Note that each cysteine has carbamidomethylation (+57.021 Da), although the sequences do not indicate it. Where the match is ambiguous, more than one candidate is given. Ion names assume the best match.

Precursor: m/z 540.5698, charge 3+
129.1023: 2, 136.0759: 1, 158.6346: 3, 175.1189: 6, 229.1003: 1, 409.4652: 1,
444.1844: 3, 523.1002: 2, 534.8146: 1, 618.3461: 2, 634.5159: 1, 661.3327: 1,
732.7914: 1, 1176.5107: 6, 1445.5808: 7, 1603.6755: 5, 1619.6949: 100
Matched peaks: y1 = 175.12; b4 = 444.18; y8 = 1176.51; b11 = 1445.58; p = 1619.69
Best candidate: RGDDWNDREWDR (60%)
Observed mass: 1618.688 Da

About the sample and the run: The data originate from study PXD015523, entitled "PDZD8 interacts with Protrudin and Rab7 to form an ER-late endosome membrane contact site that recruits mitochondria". organism=Homo sapiens. The sample: strain: HCT116; material: cells; treatment: DSP crosslinking; extract: immunoprecipitation, on-bead tryptic digest. Peptides were generated by digestion with trypsin. The mass spectrometer used for acquisition was Q Exactive Plus. Fragment m/z values are singly charged equivalents where a charge could be assigned, and as recorded otherwise.